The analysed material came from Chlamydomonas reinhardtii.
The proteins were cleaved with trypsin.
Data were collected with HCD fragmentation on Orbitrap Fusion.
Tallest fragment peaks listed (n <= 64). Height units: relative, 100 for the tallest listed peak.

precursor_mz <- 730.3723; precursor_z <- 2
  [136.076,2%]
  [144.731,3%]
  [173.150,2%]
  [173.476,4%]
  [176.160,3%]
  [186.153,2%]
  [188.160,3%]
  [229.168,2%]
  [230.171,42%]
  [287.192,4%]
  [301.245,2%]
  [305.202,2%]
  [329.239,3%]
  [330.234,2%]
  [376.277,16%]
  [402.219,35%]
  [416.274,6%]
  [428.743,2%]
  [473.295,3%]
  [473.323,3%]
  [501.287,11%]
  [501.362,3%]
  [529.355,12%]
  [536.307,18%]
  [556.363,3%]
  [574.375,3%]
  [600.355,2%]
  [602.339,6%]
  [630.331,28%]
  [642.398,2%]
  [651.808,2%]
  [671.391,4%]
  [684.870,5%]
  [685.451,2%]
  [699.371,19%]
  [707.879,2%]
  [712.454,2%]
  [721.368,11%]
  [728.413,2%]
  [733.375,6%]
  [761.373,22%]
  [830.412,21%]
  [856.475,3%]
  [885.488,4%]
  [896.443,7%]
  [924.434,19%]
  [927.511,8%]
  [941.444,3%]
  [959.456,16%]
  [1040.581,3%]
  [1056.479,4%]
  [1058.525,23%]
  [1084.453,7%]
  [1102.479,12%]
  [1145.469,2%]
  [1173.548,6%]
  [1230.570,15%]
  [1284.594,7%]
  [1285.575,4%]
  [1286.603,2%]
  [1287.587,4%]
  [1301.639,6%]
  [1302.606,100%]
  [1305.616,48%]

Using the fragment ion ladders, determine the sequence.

The precursor, m/z 730.3723 with charge state 2+, has neutral mass 1458.730 Da.

y ions read from the C-terminal end; the starting point is water plus a proton (19.018):
y1 376.277: +357.259 = K(+229.16)
y2 536.307: +160.030 = C(+57.02)
y3 699.371: +163.064 = Y
y4 830.412: +131.041 = M
y5 959.456: +129.044 = E
y6 1058.525: +99.069 = V
y7 1173.548: +115.023 = D
Beyond the last y ion, up to the whole peptide (MH+): 286.19 = G with the terminal +229.16

b series, N-terminal end first, starting from the mass of a proton (1.007):
b1 287.192: +286.185 = G with the terminal +229.16
b2 402.219: +115.027 = D
b3 501.287: +99.068 = V
b4 630.331: +129.044 = E
b5 761.373: +131.042 = M
b6 924.434: +163.061 = Y
The whole peptide (MH+ - H2O) lies 517.29 above the last b ion, matching a gap consistent with C(+57.02) + K(+229.16)

With a calculated mass of 1458.725 Da, [+229.1629]-GDVEMYC[+57.0215]K[+229.1629] is the matched peptide.

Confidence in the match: 99%
Annotated peaks: Y immonium = 136.08, cleaved tag = 230.17, b1 = 287.19, y1 = 376.28, b2 = 402.22, a3 = 473.30, b3 = 501.29, y2 = 536.31, a4 = 602.34, b4 = 630.33, y3 = 699.37, parent-H2O^2+ = 721.37, a5 = 733.38, b5 = 761.37, y4 = 830.41, a6 = 896.44, b6 = 924.43, y5-H2O = 941.44, y5 = 959.46, y6 = 1058.53, y7 = 1173.55